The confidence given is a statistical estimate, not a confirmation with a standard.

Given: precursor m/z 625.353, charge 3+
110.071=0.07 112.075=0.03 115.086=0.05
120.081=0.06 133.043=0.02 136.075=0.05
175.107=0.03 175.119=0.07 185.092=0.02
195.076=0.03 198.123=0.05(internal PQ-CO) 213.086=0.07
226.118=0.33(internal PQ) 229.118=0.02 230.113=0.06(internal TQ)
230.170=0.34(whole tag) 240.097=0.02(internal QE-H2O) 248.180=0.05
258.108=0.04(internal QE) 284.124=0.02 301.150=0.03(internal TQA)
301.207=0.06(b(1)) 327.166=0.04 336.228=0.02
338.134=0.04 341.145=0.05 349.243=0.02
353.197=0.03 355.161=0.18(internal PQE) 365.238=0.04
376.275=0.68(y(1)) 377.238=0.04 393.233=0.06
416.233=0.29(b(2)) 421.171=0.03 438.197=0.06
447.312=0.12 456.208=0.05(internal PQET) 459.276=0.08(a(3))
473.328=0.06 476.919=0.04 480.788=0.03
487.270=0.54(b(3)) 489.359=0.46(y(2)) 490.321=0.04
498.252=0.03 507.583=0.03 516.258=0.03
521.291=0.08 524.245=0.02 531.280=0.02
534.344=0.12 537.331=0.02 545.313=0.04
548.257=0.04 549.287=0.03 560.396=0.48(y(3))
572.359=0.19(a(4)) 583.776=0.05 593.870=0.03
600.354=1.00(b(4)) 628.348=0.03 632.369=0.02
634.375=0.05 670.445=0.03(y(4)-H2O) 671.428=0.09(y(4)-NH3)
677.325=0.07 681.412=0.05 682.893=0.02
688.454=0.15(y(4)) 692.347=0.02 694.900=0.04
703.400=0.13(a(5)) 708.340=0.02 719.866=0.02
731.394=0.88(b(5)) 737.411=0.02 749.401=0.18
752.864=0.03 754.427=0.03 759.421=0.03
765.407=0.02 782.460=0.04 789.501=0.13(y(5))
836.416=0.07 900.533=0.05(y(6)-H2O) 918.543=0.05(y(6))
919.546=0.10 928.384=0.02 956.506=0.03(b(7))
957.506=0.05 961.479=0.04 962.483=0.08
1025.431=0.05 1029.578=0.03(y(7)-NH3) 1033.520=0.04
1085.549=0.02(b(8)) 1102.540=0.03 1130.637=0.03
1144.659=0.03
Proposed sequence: (tmt)-ADALMPQETQALK(tmt) (confident, 99%)
Calculated monoisotopic mass: 1873.0385 Da | Explained intensity: 67% | Backbone bonds with an ion: 11 of 12 | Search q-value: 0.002 | Source protein: Septin-1 (SEPTIN1, Q8WYJ6)

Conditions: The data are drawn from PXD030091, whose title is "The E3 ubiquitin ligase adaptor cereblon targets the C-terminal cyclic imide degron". Organisms in this study: Homo sapiens and Bos taurus. Conditions of this sample: strain: MM.1S; material: cells. Proteolysis was carried out with trypsin. The peptide ions were fragmented by HCD; the mass spectrometer was Orbitrap Fusion Lumos.